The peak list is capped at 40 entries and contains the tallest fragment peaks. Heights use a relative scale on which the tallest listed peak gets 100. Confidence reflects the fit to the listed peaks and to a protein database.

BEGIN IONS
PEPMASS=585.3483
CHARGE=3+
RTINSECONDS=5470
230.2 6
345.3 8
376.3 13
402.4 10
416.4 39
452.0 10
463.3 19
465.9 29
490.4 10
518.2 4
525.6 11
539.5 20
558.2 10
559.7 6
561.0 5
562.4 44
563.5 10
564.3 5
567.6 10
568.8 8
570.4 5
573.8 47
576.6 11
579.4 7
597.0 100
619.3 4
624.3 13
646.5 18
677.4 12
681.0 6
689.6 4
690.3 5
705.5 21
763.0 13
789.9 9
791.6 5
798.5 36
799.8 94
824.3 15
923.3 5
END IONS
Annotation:
| m/z | ion |
|---|---|
| 376.3 | y1+ +K[TMT6plex] |
| 463.3 | y2+ +S |
| 562.4 | y3+ +V |
| 677.4 | y4+ +D |
| 824.3 | y5+ +F |
| 705.5 | y8++ +K[TMT6plex]EV |
| 345.3 | b1+ +[TMT6plex]-D |
| 416.4 | b3++ +K[TMT6plex]E |
| 465.9 | b4++ +V |
| 539.5 | b5++ +F |
| 597.0 | b6++ +D |
| 646.5 | b7++ +V |
| 681.0 | b8-H2O++ |
| 579.4 | precursor-H2O+++ |
| 563.5 | y3+ 13C |
Matches: {"[TMT6plex]-DK[TMT6plex]EVFDVSK[TMT6plex]": 0.99}
Monoisotopic mass: 1753.0230 Da
Precursor error: +0.0 ppm
Bond coverage: 7 of 8
From protein: Probable ATP-dependent RNA helicase DDX10 (DDX10, Q13206)
Residues whose order the peaks leave open: K2-E3

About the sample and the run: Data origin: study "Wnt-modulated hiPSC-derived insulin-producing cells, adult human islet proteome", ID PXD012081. The biological material was derived from Homo sapiens. The sample: run type: fraction series; material: hiPSC-derived pancreatic endocrine cells and adult pancreatic islets (mixed in TMT pool); extract: basic pH reversed-phase peptide fraction. Peptides were produced with trypsin as the protease. MS/MS on Orbitrap Fusion, fragmentation by CID. Fragment m/z values are accurate only to about 0.5.